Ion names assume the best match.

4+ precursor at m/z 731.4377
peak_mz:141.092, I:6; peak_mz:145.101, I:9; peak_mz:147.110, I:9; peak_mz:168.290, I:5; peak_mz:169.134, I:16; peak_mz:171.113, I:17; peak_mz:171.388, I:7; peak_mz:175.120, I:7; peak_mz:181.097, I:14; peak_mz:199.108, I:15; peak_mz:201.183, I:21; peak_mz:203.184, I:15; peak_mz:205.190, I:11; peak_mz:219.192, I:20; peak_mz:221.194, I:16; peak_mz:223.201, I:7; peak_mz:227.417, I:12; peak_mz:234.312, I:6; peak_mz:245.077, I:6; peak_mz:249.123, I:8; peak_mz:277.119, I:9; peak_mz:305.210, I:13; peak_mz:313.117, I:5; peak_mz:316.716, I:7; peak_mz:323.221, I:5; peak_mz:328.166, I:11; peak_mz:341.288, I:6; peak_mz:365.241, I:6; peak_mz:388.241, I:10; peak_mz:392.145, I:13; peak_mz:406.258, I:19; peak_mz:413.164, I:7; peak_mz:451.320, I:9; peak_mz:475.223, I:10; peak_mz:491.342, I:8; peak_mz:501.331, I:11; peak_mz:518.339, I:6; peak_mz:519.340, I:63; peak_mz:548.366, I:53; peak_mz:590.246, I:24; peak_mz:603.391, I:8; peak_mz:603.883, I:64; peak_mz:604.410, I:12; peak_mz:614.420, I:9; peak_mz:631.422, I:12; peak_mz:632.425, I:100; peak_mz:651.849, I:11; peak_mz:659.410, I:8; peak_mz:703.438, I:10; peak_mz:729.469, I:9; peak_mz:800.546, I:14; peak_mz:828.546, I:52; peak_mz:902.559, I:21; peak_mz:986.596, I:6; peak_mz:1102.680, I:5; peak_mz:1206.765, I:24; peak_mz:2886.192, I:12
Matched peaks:
int. PT-CO: 171.113
int. PT-H2O: 181.097
int. PT: 199.108
int. ED: 245.077
int. TF: 249.123
tag ion: 305.210
int. FED: 392.145
b1: 406.258
y1: 451.320
a2: 491.342
b2-H2O: 501.331
b2: 519.340
y2: 548.366
int. PTFED: 590.246
y5²⁺: 603.883
b3-H2O: 614.420
b3: 632.425
b4: 729.469
a5: 800.546
b5: 828.546
y5: 1206.765
Best candidate: (itraq8)-TLLPVPTFEDVSIPEK(itraq8)PK(itraq8) - probable
Mass error: -1.0 ppm
Explained intensity: 61%
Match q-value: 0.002
From protein: Large ribosomal subunit protein uL16m (MRPL16, A0A8C2RVK9)
Protein positions: 35-52
Residues whose order the peaks leave open: P6-I13, P14-K16

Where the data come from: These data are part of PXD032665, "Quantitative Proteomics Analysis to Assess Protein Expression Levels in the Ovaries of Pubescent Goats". Organism of origin: Capra hircus. Sample conditions: strain: Anhui white goat; material: ovary; itraq mix: prepubertal and pubertal ovaries. For digestion, trypsin was used. The mass spectrometer used for acquisition was Q Exactive HF.